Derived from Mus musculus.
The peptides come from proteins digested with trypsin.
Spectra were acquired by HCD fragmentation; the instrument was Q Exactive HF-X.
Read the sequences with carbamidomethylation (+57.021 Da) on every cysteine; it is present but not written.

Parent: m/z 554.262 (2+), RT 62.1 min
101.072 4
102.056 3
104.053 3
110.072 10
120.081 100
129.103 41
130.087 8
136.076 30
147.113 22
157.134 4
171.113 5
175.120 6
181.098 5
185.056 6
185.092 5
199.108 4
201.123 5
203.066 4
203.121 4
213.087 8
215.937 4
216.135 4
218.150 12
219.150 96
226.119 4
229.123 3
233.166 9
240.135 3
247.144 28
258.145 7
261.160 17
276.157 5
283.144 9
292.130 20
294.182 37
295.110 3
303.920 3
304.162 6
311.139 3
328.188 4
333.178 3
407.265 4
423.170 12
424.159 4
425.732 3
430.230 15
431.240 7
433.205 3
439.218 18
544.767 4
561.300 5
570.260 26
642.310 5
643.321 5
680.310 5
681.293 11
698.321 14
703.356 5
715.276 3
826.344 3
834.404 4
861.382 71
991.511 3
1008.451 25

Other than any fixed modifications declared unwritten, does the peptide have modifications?
No modifications to list.

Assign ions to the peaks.
y1 +K (147.113), y2 +E (276.157), y3 +Y (439.218), y4 +M (570.260), y5 +Q (698.321), y6 +Y (861.382), y7 +F (1008.451), b2 +VF (247.144), y1-H2O (129.103), y1-NH3 (130.087), y2-H2O (258.145), y5-H2O (680.310), y5-NH3 (681.293), a2 (219.150), int FY-CO (283.144), int YQ (292.130), int MY (295.110), int FY (311.139), int YQM (423.170), imm(Q) (101.072), imm(E) (102.056), imm(M) (104.053), imm(F) (120.081), imm(Y) (136.076)

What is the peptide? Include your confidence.
- VFYQMYEK (99%)

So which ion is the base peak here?
That peak, m/z 120.081, is imm(F): the immonium ion of phenylalanine.